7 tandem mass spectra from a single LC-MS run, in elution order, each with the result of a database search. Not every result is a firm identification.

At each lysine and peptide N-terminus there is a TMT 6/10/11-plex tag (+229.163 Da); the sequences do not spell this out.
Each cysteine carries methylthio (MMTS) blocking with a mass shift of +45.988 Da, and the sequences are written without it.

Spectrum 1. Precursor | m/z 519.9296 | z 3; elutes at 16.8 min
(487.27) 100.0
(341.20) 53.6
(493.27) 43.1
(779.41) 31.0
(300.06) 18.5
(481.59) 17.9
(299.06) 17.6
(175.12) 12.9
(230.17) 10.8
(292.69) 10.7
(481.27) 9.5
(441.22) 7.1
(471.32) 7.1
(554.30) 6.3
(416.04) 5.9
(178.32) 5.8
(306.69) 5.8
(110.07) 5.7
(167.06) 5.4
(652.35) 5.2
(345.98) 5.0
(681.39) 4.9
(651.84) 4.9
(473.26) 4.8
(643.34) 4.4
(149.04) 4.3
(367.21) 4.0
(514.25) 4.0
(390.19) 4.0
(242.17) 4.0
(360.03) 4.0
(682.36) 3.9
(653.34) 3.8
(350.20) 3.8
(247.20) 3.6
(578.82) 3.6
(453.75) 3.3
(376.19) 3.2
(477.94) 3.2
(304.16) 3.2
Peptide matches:
1) PRES(+79.97)PQLHER (99%)
Mods: phosphorylation on S4
Mass error: +0.4 ppm
Bond coverage: 8 of 9
Peak assignments: 110.07 [Imm-H]; 175.12 [y1]; 230.17 [tag ion]; 242.17 [b2 2+]; 304.16 [y2]; 306.69 [b3 2+]; 341.20 [b4-H3PO4 2+]; 390.19 [b4 2+]; 441.22 [y3]; 453.75 [b6-H3PO4 2+]; 487.27 [p-H3PO4 3+]; 514.25 [p-NH3 3+]; 554.30 [y4]; 578.82 [b8-H3PO4 2+]; 643.34 [b9-H3PO4 2+]; 681.39 [b4-H3PO4]; 682.36 [y5]; 779.41 [y6]

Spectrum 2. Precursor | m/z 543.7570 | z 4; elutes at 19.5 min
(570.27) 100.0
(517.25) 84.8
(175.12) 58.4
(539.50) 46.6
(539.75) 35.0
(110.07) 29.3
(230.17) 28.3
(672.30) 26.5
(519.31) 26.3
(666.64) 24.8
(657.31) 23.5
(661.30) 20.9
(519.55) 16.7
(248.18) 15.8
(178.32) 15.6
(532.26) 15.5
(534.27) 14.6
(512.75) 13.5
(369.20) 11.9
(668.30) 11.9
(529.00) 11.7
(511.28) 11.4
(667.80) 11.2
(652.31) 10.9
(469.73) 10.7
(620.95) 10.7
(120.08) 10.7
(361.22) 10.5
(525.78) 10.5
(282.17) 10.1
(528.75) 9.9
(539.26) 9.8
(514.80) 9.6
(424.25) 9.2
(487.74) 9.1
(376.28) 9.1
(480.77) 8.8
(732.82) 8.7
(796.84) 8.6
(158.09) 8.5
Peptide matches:
1) GHREEGEDFS(-18.01)REYGHR (85%)
Mods: dehydration on S10
Mass error: -4.9 ppm
Bond coverage: 10 of 15
Peak assignments: 110.07 [Imm-H]; 120.08 [Imm-F]; 158.09 [y1-NH3]; 175.12 [y1]; 230.17 [tag ion]; 282.17 [b3-NH3 2+]; 369.20 [y3]; 424.25 [b2]; 512.75 [b7 2+]; 517.25 [y8 2+]; 532.26 [y4]; 539.26 [p-H2O 4+]; 539.50 [p-NH3 4+]; 539.75 [p-NH3 4+ isotope]; 570.27 [b8 2+]; 620.95 [b14 3+]; 661.30 [y5]; 666.64 [b15 3+]; 667.80 [y11 2+]; 668.30 [y11 2+ isotope]; 796.84 [y13 2+]

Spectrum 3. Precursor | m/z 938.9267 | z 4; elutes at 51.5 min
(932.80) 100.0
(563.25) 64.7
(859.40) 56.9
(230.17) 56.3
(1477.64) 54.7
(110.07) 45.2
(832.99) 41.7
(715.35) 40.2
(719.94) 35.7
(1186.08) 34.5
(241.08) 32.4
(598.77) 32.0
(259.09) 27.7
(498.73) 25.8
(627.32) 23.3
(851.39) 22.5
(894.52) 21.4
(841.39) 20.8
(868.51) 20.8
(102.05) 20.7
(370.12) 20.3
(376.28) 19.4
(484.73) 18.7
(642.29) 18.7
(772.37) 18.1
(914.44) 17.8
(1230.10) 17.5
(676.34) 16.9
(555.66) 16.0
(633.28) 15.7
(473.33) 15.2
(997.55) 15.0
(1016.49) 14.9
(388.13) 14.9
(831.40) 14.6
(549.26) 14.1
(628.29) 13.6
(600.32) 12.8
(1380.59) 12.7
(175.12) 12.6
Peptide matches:
1) GSPEDGSHEASPLEGKAS(+79.97)PPTESDLQSQACR via the M+1 peak (85%)
Mods: phosphorylation on S18
Bond coverage: 12 of 30
Peak assignments: 102.05 [Imm-E]; 110.07 [Imm-H]; 175.12 [y1]; 230.17 [tag ion]; 498.73 [b8 2+]; 563.25 [b9 2+]; 598.77 [b10 2+]; 600.32 [b4]; 633.28 [b11-H2O 2+]; 642.29 [b11 2+]; 715.35 [b5]; 772.37 [b6]; 831.40 [a7]; 841.39 [b7-H2O]; 851.39 [y7]; 859.40 [b7]; 1016.49 [y17-H3PO4 2+]; 1380.59 [y12]; 1477.64 [y13]

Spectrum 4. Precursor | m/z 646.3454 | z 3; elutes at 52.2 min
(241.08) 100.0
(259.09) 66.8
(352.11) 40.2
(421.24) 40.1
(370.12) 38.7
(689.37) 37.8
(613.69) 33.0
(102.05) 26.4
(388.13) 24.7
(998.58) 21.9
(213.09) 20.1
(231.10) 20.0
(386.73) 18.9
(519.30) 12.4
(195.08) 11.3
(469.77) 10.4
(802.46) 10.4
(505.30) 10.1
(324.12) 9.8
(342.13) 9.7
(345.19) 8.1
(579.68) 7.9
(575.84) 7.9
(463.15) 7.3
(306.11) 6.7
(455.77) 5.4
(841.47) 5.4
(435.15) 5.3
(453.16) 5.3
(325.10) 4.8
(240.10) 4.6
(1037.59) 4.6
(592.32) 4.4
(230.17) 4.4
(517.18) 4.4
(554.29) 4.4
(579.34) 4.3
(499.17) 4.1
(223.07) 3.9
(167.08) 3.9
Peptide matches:
1) RLAS(+79.97)N(+0.98)SPVLPQAFAR (50%)
Peak assignments: 230.17 [tag ion]; 345.19 [y6 2+]; 421.24 [b6-H3PO4 2+]; 469.77 [b7-H3PO4 2+]; 519.30 [b8-H3PO4 2+]; 575.84 [b9-H3PO4 2+]; 592.32 [y5]; 613.69 [p-H3PO4 3+]; 689.37 [y6]; 802.46 [y7]; 841.47 [b6-H3PO4]; 998.58 [y9]; 1037.59 [b8-H3PO4]

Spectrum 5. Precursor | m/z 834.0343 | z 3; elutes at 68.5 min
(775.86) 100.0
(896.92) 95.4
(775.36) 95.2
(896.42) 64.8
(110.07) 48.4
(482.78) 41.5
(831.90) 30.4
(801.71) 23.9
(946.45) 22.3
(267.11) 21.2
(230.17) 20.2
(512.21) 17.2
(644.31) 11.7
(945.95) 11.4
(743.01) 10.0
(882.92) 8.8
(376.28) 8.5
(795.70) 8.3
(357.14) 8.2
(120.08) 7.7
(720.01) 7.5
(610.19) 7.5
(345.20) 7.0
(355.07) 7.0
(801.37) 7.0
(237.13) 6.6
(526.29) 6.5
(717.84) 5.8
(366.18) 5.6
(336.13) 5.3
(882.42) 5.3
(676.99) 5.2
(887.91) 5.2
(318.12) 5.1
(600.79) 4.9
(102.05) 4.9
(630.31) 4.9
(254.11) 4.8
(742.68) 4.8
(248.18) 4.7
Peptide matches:
1) DKFDSCSFDLEVHES(+79.97)TG (70%)
2) DKFDSCSFDLEVHEST(+79.97)G (25%)
Peak assignments under the best match: 102.05 [Imm-E]; 110.07 [Imm-H]; 120.08 [Imm-F]; 230.17 [tag ion]; 237.13 [int VH]; 267.11 [int HE]; 345.20 [b1]; 366.18 [int EVH]; 482.78 [b4 2+]; 512.21 [y5-H3PO4]; 526.29 [b5 2+]; 600.79 [b6 2+]; 610.19 [y5]; 644.31 [b7 2+]; 717.84 [b8 2+]; 775.36 [b9 2+]; 775.86 [b9 2+ isotope]; 801.37 [p-H3PO4 3+]; 831.90 [b10 2+]; 887.91 [b11-NH3 2+]; 896.42 [b11 2+]; 896.92 [b11 2+ isotope]; 945.95 [b12 2+]; 946.45 [b12 2+ isotope]

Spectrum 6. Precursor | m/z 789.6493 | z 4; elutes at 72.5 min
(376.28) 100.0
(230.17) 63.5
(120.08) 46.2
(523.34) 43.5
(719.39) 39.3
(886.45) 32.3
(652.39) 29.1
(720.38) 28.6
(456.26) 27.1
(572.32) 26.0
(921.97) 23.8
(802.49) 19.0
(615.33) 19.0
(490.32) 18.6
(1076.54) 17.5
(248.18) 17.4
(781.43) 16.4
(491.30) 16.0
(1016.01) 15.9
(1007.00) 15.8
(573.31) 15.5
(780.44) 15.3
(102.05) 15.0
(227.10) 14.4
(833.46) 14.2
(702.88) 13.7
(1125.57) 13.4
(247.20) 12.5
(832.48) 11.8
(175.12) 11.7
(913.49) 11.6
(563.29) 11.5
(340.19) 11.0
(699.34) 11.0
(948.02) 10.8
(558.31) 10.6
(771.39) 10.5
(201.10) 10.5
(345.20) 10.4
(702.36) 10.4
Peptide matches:
1) DLNFLEDSPS(+79.97)LKDIM(+15.99)LAN(+0.98)QPSPR (60%)
2) DLNFLEDSPS(+79.97)LKDIM(+15.99)LANQ(+0.98)PSPR (25%)
Peak assignments under the best match: 102.05 [Imm-E]; 120.08 [Imm-F]; 175.12 [y1]; 230.17 [tag ion]; 345.20 [b1]; 456.26 [y4]; 563.29 [y10-H2O 2+]; 572.32 [b3]; 699.34 [y6]; 702.36 [b4-NH3]; 719.39 [b4]; 832.48 [b5]; 948.02 [y15-H3PO4 2+]; 1007.00 [b13 2+]; 1076.54 [b7]; 1125.57 [y10-H2O]

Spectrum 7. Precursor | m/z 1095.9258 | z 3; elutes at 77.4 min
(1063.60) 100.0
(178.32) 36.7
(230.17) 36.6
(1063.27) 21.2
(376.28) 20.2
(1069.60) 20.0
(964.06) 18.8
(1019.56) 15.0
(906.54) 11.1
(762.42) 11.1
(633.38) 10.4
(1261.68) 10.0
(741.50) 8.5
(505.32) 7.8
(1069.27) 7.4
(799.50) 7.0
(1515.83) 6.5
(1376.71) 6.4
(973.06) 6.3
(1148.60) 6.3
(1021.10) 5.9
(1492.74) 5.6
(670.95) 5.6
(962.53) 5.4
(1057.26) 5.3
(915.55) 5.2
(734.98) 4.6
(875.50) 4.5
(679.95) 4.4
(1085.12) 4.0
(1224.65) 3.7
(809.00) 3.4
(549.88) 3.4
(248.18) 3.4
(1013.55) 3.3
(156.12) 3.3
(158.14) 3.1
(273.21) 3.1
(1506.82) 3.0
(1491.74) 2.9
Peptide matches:
1) AKT(+79.97)KLEQQ(+0.98)VDDLEGSLEQEK (85%)
Mods: phosphorylation on T3 and deamidation on Q8
Mass error: -0.3 ppm
Bond coverage: 11 of 19
Peak assignments: 230.17 [tag ion]; 273.21 [a1]; 376.28 [y1]; 505.32 [y2]; 549.88 [b4-H3PO4 2+]; 633.38 [y3]; 670.95 [b6-H3PO4 2+]; 734.98 [b7-H3PO4 2+]; 741.50 [b3-H3PO4]; 762.42 [y4]; 799.50 [b8-H3PO4 2+]; 875.50 [y5]; 906.54 [b10-H3PO4 2+]; 962.53 [y6]; 964.06 [b11-H3PO4 2+]; 1019.56 [y7]; 1063.27 [p-H3PO4 3+]; 1085.12 [b13-H3PO4 2+]; 1148.60 [y8]; 1261.68 [y9]; 1376.71 [y10]; 1491.74 [y11]

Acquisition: Species of origin: Mus musculus. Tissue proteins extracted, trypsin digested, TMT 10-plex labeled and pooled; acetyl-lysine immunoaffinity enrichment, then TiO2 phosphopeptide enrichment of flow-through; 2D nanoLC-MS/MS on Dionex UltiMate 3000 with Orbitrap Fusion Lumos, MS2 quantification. The sample: strain: C57BL/6J; material: quadriceps muscle; extract: TiO2 phosphopeptide enrichment (acetyl-lysine flow-through); sex: female; mixed groups: young, aged, aged + Corylin, pooled reference. Digestion enzyme: trypsin. Mass spectrometer: Orbitrap Fusion Lumos.